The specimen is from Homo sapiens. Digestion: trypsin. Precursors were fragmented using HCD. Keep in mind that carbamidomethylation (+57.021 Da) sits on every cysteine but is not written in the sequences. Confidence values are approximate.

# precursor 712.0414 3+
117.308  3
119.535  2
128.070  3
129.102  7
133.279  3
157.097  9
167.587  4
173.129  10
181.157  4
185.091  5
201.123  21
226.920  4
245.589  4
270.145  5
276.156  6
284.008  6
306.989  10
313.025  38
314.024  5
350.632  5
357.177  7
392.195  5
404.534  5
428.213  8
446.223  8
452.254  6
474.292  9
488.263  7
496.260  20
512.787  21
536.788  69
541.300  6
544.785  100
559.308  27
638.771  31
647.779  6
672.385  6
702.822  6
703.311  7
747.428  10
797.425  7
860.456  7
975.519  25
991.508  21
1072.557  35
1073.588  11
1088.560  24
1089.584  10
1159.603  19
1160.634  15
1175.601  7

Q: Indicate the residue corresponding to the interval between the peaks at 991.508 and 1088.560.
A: A gap of 97.052 fits proline (P), residue mass 97.053.

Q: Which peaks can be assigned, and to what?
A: y2 +EK at 276.156, y4 +VV at 474.292, y7 +SSV at 747.428, y9 +PM(ox) at 991.508, y9^2 at 496.260, y10 +P at 1088.560, y10^2 at 544.785, y11 +S at 1175.601, b2 +IS at 201.123, b5 +SSL at 488.263, b6 +A at 559.308, b7 +I at 672.385, b9 +MG at 860.456, y1-H2O at 129.102, y10-CH4SO^2 at 512.787, b3-H2O at 270.145, b4-H2O at 357.177, b6-H2O at 541.300, a2 at 173.129, int(GV) at 157.097, int(SP) at 185.091

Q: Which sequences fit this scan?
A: ISSSLAIMGVSPPM(ox)SSVVVEK
Estimated probability: 0.95

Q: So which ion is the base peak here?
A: The ion y10^2 gives the peak at m/z 544.785; it corresponds to the last 10 residues (PPMSSVVVEK), charge 2+.

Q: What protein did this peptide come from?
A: Centrosomal protein POC5 (POC5, Q8NA72), residues 502 to 522.

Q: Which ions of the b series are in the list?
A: b2, b5, b6, b7 and b9.

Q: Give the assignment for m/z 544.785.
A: What appears at m/z 544.785 is y10^2, namely the last 10 residues (PPMSSVVVEK), charge 2+.